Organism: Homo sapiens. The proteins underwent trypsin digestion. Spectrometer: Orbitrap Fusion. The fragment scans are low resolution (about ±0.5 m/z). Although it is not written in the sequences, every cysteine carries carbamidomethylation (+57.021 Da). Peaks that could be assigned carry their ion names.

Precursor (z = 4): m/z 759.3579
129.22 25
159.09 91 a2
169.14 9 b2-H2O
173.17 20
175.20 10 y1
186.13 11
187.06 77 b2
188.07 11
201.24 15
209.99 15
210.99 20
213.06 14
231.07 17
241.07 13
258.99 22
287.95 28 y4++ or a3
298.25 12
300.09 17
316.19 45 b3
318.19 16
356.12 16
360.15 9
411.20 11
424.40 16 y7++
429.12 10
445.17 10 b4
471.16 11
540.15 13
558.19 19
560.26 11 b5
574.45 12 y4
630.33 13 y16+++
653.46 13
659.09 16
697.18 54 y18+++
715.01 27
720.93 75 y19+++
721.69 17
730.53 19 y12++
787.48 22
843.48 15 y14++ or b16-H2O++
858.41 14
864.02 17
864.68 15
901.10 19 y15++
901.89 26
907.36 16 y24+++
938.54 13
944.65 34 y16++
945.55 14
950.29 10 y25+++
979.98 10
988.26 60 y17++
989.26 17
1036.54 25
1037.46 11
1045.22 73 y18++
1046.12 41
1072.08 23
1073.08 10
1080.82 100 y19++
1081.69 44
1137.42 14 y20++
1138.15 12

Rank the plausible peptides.
DAEEDDSLANSSDLLKELLETGDNRER
Confidence in the match: 0.99

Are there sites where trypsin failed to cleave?
Count: 2. Location: after K16 and R25.

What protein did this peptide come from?
Proenkephalin-A (PENK, P01210), residues 143 to 169.